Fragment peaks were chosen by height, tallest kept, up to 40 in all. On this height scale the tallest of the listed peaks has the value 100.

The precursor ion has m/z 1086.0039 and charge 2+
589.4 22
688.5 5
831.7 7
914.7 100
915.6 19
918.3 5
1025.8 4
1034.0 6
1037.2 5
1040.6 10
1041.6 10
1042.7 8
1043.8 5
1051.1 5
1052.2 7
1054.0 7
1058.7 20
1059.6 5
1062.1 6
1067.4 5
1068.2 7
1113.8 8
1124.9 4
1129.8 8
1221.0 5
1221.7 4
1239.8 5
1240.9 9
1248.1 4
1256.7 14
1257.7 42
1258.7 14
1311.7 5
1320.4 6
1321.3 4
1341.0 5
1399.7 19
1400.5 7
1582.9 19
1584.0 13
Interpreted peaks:
589.4: y(5)
688.5: y(6)
914.7: y(8)
1113.8: y(10)
1341.0: y(12)
831.7: b(8)
1058.7: b(10)
1129.8: b(11)
1257.7: b(12)
1582.9: b(15)
1025.8: y(9)-NH3
1040.6: b(10)-H2O
1239.8: b(12)-H2O
1240.9: b(12)-NH3
915.6: y(8) isotope
1059.6: b(10) isotope
1258.7: b(12) isotope
1584.0: b(15) isotope
Sequence: EVDESAAENIAQPEVPEESK, fairly confident, 90%
Calculated monoisotopic mass: 2169.9914 Da
Share of listed intensity explained: 68%
Bond coverage: 6 of 19
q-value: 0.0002
Order not fixed by the main ion series: E1-E8, N9-I10, P13-E14, P16-K20

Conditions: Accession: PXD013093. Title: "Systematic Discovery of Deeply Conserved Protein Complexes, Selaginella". Source organism: Selaginella moellendorffii. Sample conditions: run type: fraction series; material: green tissue; extract: native protein extract, size exclusion chromatography; fraction: SEC fraction 05. Enzymatic digestion was performed using trypsin. Data were collected on Orbitrap Fusion Lumos. Fragment tolerance: 0.5 m/z.